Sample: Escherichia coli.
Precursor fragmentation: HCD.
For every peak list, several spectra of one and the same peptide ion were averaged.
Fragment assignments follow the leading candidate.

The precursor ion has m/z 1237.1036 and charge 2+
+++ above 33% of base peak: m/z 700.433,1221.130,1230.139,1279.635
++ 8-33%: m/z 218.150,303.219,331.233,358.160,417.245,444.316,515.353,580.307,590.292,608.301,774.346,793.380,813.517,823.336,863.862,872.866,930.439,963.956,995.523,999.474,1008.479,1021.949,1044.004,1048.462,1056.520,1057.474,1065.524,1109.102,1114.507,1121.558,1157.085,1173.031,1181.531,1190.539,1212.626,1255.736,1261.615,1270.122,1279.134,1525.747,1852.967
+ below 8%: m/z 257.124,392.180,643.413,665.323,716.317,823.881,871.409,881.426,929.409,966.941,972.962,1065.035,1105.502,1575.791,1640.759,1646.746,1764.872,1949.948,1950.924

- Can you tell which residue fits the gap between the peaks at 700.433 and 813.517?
  The residue mass of leucine or isoleucine (L/I) is 113.084, which matches the gap of 113.084.

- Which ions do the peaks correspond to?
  {"218.150": "y2", "331.233": "y3", "444.316": "y4", "515.353": "y5", "643.413": "y6", "700.433": "y7", "813.517": "y8", "358.160": "b3", "608.301": "b5", "665.323": "b6", "793.380": "b8", "590.292": "b5-H2O", "580.307": "a5", "257.124": "GQA internal"}

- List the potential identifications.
  EDLLHGGAH(ph)KT(ph)NQVLGQALLAK
Estimated probability: 0.99

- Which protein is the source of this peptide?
  Tryptophan synthase beta chain (trpB, P0A879), residues 78 to 99.

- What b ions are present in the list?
  b3, b5, b6 and b8.

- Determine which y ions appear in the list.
  y2, y3, y4, y5, y6, y7 and y8.

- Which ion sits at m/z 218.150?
  m/z: 218.150 | Ion: y2 | Description: the last 2 residues (AK), charge 1+